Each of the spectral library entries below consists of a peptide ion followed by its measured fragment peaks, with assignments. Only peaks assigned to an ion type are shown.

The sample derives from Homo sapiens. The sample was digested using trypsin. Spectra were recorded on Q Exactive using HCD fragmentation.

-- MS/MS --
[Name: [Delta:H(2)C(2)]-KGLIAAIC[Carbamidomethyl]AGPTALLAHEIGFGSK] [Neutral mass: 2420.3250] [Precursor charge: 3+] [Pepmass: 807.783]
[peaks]
  110.072  27 immonium H
  120.081  41 immonium F
  129.102  57 y1-H2O
  130.086  20 y1-NH3
  133.043  26 immonium C(cam)
  147.113  39 y1
  155.118  39 b1
  171.113  23 int(GL)
  234.145  17 y2
  291.166  37 y3
  325.222  28 b3
  410.312  39 a4
  437.724  32 y8++
  438.307  36 b4
  473.240  21 y9++
  481.349  17 a5
  495.256  49 y5
  509.344  33 b5
  529.784  21 y10++
  580.381  48 b6
  590.331  22 b12++
  608.340  43 y6
  616.844  64 b13-H2O++
  693.465  55 b7
  720.897  26 y14++
  737.381  43 y7
  749.404  23 y15++
  802.110  27 p-NH3+++
  853.498  24 b8
  864.940  24 y17++
  874.440  79 y8
  924.533  44 b9
  945.478  100 y9
  981.554  63 b10
  992.525  27 y20++
  1058.561  71 y10
  1171.645  40 y11
  1242.687  24 y12
  1250.693  20 b13
  1440.781  23 y14
  1497.806  23 y15
Conf.: probable